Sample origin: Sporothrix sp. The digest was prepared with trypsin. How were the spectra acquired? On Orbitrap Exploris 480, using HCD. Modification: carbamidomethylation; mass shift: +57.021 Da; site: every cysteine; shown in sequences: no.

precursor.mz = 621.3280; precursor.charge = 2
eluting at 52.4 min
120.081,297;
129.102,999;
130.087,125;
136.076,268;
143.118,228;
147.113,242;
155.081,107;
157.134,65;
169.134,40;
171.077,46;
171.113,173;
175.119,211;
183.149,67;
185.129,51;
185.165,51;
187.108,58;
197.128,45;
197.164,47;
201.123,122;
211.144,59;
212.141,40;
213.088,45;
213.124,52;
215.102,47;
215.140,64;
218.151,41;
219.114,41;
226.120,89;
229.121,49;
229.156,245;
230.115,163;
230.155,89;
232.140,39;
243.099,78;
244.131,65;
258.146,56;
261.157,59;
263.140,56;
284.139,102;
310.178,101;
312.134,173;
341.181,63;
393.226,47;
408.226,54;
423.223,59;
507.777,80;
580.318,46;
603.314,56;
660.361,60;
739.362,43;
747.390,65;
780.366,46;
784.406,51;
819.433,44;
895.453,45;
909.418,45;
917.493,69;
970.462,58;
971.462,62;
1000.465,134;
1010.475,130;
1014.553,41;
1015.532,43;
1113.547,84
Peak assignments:
147.11: y1 +K
423.22: y3 +FE
1000.47: y8
1113.55: y9 +L
819.43: b7
129.10: y1-H2O
130.09: y1-NH3
258.15: y2-H2O
120.08: Imm-F
Best candidate: KLAEETFFEK
How sure: 0.90
PTMs: none; Chemical formula: C58H88N12O18; Monoisotopic mass: 1240.6340 Da; Mass error: +6.0 ppm; Cleavages seen: 4 of 9; Source protein: Calnexin (SEUCBS140593_006970, A0ABP0C9B1); Position in protein: 431-440; Observed mass: 1240.641 Da; Stretches of unproven order: A3-F7, F8-E9